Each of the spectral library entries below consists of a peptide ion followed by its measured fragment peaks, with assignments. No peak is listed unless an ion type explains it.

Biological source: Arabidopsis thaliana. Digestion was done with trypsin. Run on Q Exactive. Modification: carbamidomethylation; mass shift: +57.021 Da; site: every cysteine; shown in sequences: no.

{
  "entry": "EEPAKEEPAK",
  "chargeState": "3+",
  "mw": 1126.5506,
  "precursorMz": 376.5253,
  "m_z": [129.103,130.087,141.103,147.114,158.105,169.098,200.140,218.151,231.098,241.083,259.096,290.496,297.193,315.204,338.134,342.683,351.195,386.715,426.238,435.242,444.247,458.228,537.269,555.278,573.291,701.389,772.424],
  "rel_int": [1.00,0.35,0.39,0.52,0.06,0.26,0.14,0.15,0.37,0.43,0.04,0.41,0.16,0.73,0.05,0.06,0.13,0.21,0.28,0.59,0.11,0.06,0.05,0.30,0.35,0.38,0.41],
  "annotation": ["y1-H2O","y1-NH3","internal PA-CO","y1","y3++","internal PA","y2-H2O","y2","a2","b2-H2O","b2","y8+++","y3-H2O","y3","b3-H2O","y6-NH3++","y6++","y7++","y4-H2O","y8++","y4","internal AKEE","b5-H2O","b5","y5","y6","y7"]
}
Confidence in the match: almost certain